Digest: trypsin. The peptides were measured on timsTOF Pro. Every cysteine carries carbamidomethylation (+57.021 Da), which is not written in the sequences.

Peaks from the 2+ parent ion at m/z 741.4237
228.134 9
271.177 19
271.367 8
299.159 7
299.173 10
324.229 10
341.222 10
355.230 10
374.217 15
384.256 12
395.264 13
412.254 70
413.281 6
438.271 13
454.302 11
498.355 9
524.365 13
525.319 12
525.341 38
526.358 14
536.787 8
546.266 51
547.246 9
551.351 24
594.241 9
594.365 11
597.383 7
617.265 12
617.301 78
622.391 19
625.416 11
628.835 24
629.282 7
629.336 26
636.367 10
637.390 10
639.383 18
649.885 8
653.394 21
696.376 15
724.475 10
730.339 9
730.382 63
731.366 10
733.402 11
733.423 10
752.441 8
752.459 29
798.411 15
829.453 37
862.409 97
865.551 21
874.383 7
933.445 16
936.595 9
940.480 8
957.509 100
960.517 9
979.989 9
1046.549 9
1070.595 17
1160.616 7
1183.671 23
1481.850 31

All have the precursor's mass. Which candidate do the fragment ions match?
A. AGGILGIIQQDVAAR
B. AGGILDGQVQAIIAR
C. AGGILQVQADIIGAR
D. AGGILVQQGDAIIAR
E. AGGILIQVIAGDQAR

Which one? E, AGGILIQVIAGDQAR. Matching the b and y ions to the spectrum gives 4 for A, 4 for B, 5 for C, 5 for D and 15 for E.

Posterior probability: 0.99
What each peak is: 374.217 [y3], 546.266 [y5], 617.301 [y6], 730.382 [y7], 829.453 [y8], 957.509 [y9], 1070.595 [y10], 1183.671 [y11], 299.173 [b4], 412.254 [b5], 525.341 [b6], 653.394 [b7], 752.459 [b8], 865.551 [b9], 936.595 [b10], 940.480 [y9-NH3], 636.367 [b7-NH3], 271.177 [a4], 724.475 [a8], 1481.850 [parent], 454.302 [LIQV internal]
Apparently also in the isolation window: GGLPLLAPM[+15.9949]SEVAGR, 2+, precursor 742.40. Ions: 228.134 [b3], 438.271 [b5], 551.351 [b6], 622.391 [b7], 862.409 [y8], 933.445 [y9]